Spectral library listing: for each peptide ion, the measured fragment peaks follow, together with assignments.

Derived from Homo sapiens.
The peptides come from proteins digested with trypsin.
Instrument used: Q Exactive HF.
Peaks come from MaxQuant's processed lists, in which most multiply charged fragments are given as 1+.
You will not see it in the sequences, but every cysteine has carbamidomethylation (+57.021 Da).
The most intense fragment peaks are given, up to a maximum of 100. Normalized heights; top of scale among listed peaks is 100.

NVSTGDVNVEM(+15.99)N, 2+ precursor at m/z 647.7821
102.055 3 imm E
127.087 3
129.102 4
133.061 37 y1
136.076 8
141.102 8
147.113 2
167.081 2
169.097 12 internal VS-H2O
171.040 2
175.119 2
180.102 11
186.124 100 a2
187.108 2 internal VS
188.066 4
189.087 3 internal ST
195.076 6
196.060 2
197.092 3 b2-NH3
198.087 2
213.087 2
214.118 49 b2
216.098 10 y2-CH4SO
229.118 2 internal VE
245.058 3
259.074 22 internal EM(+15.99)-H2O
261.126 5
262.085 6 y2-H2O
263.069 6 y2-NH3
268.165 2
277.085 10 internal EM(+15.99)
280.096 49 y2
283.142 5 b3-H2O
301.150 5 b3
311.138 3
313.186 2 internal VNV
327.129 5
343.125 2
343.162 6 internal NVE
361.135 8 internal STGD
373.117 2
374.101 3
376.153 3 internal VEM(+15.99)
384.187 4 b4-H2O
386.167 2 internal GDVN
391.128 18 y3-H2O
409.138 12 y3
424.182 2
432.208 2
442.193 4 b5-NH3
460.203 5
470.188 3
472.186 2
474.242 2
485.236 3
487.214 3
490.196 6 y4-H2O
495.256 8
508.206 5 y4
538.225 5
539.210 5
541.261 2
556.236 3 b6-H2O
557.219 8 b6-NH3
561.274 3
569.256 2
574.246 9 b6
586.281 3
620.267 2
622.249 6 y5
628.294 2
637.294 5
638.276 4
642.325 5
645.320 2 a7
655.304 5 b7-H2O
656.286 5 b7-NH3
673.315 13 b7
735.303 1
736.308 2
751.336 1
759.398 4
770.330 3 b8-NH3
771.410 20
787.357 5 b8
802.356 2
805.388 11
828.420 3
846.429 2
869.400 2 b9-NH3
886.432 7 b9
967.521 3
969.473 4
999.441 1
1015.467 2 b10
1017.448 3 y10-CH4SO
1033.470 8
1115.500 2
1229.592 3
1293.659 7
Est. probability: 99%